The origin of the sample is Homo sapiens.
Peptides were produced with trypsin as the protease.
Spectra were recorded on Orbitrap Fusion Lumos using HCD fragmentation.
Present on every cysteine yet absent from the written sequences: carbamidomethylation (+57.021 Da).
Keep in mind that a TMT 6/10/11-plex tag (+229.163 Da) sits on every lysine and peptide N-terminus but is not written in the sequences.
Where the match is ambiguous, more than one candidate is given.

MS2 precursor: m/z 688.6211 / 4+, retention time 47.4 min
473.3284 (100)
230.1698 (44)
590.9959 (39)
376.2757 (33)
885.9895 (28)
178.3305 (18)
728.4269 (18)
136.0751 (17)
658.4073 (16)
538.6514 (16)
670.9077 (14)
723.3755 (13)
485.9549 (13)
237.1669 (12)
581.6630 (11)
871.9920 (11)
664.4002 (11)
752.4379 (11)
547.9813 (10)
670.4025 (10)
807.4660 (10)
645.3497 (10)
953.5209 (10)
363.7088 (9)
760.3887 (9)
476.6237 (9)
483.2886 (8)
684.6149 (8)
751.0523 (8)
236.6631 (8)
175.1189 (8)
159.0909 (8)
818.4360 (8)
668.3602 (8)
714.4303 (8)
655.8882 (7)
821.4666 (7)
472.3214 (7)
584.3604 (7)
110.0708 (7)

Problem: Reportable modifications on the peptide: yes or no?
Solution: No, there is none to report.

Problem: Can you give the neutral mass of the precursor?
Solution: A neutral mass of 2750.455 Da follows from (m/z − 1.00728) × 4.

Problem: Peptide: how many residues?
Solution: Peptide length = 16 residues.

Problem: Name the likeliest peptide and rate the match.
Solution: RNPEMLKQWEYCGQPK
Confidence in the match: 99%

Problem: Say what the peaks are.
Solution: imm Y (136.0751); imm W (159.0909); whole tag (230.1698); y2^2 (237.1669); b4^2 (363.7088); y1 (376.2757); a2 (472.3214); y2 (473.3284); b2-17 (483.2886); b8^3 (485.9549); b9^3 (547.9813); y3-17 (584.3604); b10^3 (590.9959); b11^3 (645.3497); b7-17^2 (655.8882); y4 (658.4073); b7^2 (664.4002); b8^2 (728.4269); b14^3 (760.3887); y5 (818.4360); b9^2 (821.4666); b10^2 (885.9895)

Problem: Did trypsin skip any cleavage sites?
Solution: The peptide has 2, after R1 and K7.

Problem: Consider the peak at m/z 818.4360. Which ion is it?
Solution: The signal at m/z 818.4360 corresponds to y5, namely the last 5 residues (CGQPK), charge 1+.

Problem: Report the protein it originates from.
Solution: Peptidyl-tRNA hydrolase 2, mitochondrial (PTRH2, Q9Y3E5), residues 100 to 115.

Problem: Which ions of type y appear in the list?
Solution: y1, y2, y4 and y5.